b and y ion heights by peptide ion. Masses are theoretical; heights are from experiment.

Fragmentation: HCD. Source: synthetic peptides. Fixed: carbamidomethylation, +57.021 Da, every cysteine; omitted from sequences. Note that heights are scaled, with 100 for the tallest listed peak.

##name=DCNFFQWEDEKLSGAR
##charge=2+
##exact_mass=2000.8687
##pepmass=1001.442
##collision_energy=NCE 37
m/z (Th)|Abundance|Annotation
175.119|30|y1
246.156|4|y2
276.065|100|b2
303.178|15|y3
390.108|57|b3
390.210|34|y4
503.294|29|y5
537.176|33|b4
631.389|32|y6
760.431|56|y7
875.458|35|y8
1004.501|45|y9
1190.580|62|y10
1318.639|23|y11
1465.707|28|y12
1612.775|5|y13

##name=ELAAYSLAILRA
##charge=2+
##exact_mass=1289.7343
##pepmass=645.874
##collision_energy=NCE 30
m/z (Th)|Abundance|Annotation
243.134|69|b2
314.171|53|b3
543.361|58|y5
601.351|4|b11^2+
743.477|5|y7
748.388|6|b7
819.425|5|b8
906.541|5|y8
977.578|100|y9
1048.615|92|y10

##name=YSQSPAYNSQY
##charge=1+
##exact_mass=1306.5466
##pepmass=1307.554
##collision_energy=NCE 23
m/z (Th)|Abundance|Annotation
466.193|3|b4
511.215|2|y4
563.246|2|b5
634.283|14|b6
674.278|10|y5
797.346|33|b7
842.368|100|y7
911.389|28|b8
929.400|34|y8
998.421|18|b9
1057.458|14|y9
1126.480|33|b10
1144.491|4|y10